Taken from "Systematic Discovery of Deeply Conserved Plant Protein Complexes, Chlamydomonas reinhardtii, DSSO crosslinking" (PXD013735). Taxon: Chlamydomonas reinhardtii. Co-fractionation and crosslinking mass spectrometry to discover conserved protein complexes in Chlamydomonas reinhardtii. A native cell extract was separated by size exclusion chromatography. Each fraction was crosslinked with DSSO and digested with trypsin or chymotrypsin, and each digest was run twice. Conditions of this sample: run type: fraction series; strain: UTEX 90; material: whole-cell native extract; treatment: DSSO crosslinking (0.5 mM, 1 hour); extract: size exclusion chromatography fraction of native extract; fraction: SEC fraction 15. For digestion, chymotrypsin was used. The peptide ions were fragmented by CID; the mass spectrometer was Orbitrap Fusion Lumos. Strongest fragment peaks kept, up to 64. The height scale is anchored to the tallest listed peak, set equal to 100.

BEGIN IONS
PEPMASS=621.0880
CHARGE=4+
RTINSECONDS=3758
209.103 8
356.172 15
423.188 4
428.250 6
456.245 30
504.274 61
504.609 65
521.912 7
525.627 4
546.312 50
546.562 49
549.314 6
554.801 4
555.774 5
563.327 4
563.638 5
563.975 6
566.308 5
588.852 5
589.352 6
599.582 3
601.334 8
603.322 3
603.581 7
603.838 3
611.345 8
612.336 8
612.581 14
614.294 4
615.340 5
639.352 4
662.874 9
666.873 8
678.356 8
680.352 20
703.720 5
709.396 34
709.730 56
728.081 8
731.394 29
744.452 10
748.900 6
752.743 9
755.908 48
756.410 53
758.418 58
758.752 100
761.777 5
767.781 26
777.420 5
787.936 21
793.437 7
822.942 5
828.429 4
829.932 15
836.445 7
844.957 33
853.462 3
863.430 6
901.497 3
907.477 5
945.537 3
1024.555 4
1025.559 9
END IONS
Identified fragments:
  209.103 b2
  356.172 b3
  525.627 y13+++
  549.314 y4
  563.638 y14+++
  563.975 y14+++ isotope
  566.308 b5
  601.334 y15+++
  639.352 y16+++
  666.873 y11++
  678.356 y5
  680.352 b6
  709.396 y18+++
  709.730 y18+++ isotope
  731.394 y12++
  758.418 y19+++
  758.752 y19+++ isotope
  777.420 y6
  787.936 y13++
  793.437 b7
  836.445 y14-NH3++
  844.957 y14++
  901.497 y15++
  907.477 b8
Possible identities:
1. AHFPININIENQGKKVEIRNF (confidence 99%)
PTMs: none; Precursor mass error: -2.4 ppm; Intensity explained: 44%; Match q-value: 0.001; Protein match: Large ribosomal subunit protein uL6 alpha-beta domain-containing protein (CHLRE_12g494050v5, A8JDP4); Species: Chlamydomonas reinhardtii; Measured neutral mass: 2480.323 Da; Residues whose order the peaks leave open: A1-H2, P4-I5, N11-K15, I18-F21